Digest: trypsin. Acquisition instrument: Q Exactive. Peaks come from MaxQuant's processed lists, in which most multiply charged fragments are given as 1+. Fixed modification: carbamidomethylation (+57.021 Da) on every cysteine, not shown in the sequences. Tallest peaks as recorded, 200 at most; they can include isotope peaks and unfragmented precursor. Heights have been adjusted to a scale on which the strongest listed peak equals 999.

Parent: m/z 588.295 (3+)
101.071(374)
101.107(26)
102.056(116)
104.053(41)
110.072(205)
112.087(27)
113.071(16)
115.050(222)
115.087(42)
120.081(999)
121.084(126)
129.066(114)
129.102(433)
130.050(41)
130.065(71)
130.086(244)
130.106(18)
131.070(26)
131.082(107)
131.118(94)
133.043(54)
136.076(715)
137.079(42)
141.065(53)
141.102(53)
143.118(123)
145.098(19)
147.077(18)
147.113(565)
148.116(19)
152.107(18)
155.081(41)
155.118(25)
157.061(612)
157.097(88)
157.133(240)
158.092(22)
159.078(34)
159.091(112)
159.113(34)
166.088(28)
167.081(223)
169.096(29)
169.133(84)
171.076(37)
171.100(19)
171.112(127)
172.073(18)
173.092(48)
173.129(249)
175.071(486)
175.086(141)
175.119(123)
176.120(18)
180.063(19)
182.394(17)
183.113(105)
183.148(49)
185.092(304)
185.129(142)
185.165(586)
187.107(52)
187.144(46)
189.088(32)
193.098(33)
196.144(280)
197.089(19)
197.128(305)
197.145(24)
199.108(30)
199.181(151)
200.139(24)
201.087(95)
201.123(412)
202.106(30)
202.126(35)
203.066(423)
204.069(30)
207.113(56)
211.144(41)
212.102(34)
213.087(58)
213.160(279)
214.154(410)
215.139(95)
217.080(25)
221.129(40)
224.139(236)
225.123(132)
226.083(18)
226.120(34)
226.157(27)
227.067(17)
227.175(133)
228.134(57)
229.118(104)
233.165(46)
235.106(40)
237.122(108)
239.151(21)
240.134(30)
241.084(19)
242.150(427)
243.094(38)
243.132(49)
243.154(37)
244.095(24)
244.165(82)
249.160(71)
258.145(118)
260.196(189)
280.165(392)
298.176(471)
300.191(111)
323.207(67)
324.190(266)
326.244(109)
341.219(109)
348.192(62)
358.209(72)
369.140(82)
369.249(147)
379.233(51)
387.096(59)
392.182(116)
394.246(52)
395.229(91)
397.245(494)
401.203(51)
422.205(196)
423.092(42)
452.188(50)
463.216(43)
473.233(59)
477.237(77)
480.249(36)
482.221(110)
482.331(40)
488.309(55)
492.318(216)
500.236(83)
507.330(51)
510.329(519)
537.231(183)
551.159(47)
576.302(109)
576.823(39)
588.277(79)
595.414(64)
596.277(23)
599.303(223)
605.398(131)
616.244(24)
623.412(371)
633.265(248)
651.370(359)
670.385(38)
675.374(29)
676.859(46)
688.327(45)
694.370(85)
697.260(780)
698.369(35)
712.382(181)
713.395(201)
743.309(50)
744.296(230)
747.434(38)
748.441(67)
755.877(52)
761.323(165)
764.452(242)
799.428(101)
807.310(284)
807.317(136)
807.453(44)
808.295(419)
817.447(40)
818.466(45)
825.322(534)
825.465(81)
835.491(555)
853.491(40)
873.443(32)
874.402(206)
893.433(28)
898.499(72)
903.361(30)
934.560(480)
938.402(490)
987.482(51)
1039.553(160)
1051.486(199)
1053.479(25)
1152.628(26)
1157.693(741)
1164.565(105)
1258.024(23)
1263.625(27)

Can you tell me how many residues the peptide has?
Number of residues: 15.

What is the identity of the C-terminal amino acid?
Lysine, written K.

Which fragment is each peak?
immonium Q	101.071
immonium K	101.107
immonium M	104.053
y1-H2O	129.102
y1-NH3	130.086
immonium C(cam)	133.043
y1	147.113
y1 13C	148.116
a2	175.071
b2	203.066
b2 13C	204.069
y2-NH3	258.145
internal PSI-H2O	280.165
internal PSI	298.176
internal SIV	300.191
internal IVL	326.244
y3-CH4SO	358.209
b4-H2O	369.140
internal PSIV	397.245
y3	422.205
y4-CH4SO	473.233
b5-H2O	482.221
b5	500.236
internal PSIVL	510.329
y4	537.231
internal QCDM[+15.9949]	551.159
b6	599.303
internal PSIVLL	623.412
y5-CH4SO	633.265
b7-H2O	694.370
y5	697.260
b7	712.382
y6-CH4SO	761.323
y6-H2O	807.310
b8-H2O	807.453
y6-NH3	808.295
y6	825.322
b8	825.465
y7-CH4SO	874.402
y7	938.402
y8-CH4SO	987.482
y8	1051.486
y9	1164.565
y10	1263.625

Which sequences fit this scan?
* SDPSIVLLLQCDM[+15.9949]QK - firm, 99%

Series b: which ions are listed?
b2, b5, b6, b7 and b8.

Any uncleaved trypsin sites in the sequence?
No.